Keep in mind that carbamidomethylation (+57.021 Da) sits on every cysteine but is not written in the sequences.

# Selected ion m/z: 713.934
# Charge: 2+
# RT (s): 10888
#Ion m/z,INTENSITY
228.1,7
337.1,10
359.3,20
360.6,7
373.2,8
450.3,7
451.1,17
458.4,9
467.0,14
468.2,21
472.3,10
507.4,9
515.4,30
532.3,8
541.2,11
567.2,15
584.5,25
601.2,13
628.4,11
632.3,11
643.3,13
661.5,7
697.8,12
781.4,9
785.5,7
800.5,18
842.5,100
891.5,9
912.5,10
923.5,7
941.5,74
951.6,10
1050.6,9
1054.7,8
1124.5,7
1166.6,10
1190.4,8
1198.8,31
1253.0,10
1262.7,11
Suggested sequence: EVGSLVDVLGVVLK
Probability: 99%
Modifications: none
Elemental formula: C65H115N15O20
Intensity explained: 62%
Assigned peaks:
* 359.3 = y(3)
* 373.2 = b(4)
* 458.4 = y(4)
* 468.2 = b(5)-H2O
* 515.4 = y(5)
* 567.2 = b(6)-H2O
* 628.4 = y(6)
* 781.4 = b(8)-H2O
* 842.5 = y(8)
* 912.5 = b(9)
* 923.5 = y(9)-H2O
* 941.5 = y(9)
* 951.6 = b(10)-H2O
* 1050.6 = b(11)-H2O
* 1054.7 = y(10)
* 1124.5 = y(11)-NH3
* 1198.8 = y(12)
* 1262.7 = b(13)-H2O

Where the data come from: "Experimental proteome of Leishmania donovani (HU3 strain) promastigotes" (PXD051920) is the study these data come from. This sample is of Leishmania donovani origin. Mid-log promastigotes lysed in SDS/urea buffer; S-Trap trypsin digestion or short-run SDS-PAGE in-gel digestion with trypsin or chymotrypsin; C18 desalting; nanoLC (180 min gradient, C18) on LTQ-Orbitrap Velos Pro, top-20 DDA with dynamic exclusion. Digestion of the proteins employed trypsin. The peptides were measured on LTQ Orbitrap Velos. Fragment masses are of low resolution, good to about 0.5 m/z.